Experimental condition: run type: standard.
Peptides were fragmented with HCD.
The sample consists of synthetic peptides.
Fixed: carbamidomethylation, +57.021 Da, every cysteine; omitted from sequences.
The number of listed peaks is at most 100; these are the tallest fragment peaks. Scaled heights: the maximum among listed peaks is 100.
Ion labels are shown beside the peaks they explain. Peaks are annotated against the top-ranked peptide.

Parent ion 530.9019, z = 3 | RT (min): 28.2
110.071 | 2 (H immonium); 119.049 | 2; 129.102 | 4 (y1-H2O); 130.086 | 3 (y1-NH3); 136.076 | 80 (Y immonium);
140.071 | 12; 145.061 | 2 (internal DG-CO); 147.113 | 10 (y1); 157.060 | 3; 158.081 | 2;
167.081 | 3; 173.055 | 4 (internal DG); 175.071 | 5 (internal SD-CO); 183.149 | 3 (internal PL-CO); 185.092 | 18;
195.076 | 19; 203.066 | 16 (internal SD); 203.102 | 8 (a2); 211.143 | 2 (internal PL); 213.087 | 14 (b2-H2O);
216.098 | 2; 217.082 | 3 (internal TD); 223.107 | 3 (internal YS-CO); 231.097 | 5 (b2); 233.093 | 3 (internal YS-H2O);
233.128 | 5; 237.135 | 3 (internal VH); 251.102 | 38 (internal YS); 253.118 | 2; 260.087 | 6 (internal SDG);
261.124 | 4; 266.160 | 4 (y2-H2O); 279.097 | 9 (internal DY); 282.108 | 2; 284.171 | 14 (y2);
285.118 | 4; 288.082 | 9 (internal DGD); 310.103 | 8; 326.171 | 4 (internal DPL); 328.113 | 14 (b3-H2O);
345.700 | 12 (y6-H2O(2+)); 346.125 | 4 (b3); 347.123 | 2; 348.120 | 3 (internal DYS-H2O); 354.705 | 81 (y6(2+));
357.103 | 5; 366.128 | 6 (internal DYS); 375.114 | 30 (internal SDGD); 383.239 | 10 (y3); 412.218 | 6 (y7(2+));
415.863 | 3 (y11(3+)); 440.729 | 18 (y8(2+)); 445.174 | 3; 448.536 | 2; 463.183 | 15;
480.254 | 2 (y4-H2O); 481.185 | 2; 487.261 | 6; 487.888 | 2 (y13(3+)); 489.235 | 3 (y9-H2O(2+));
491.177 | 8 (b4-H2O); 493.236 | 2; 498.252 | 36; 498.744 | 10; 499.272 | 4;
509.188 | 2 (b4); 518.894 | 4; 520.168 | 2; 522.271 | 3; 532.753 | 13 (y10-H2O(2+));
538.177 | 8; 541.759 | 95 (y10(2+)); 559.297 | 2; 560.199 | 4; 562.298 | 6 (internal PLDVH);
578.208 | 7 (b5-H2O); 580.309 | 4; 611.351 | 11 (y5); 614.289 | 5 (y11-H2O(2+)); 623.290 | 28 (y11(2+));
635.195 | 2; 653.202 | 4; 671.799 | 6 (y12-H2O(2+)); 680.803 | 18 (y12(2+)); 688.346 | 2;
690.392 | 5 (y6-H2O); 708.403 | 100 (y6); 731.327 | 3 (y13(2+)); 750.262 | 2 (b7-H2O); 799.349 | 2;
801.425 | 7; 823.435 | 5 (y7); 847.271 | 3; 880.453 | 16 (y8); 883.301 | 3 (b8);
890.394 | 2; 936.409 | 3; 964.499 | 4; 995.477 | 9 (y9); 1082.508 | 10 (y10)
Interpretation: ETDYSDGDPLDVHK
Assignment confidence: 99%
Mods: none
Calculated monoisotopic mass: 1589.6845 Da
Share of listed intensity explained: 78%
Cleavages seen: 12 of 13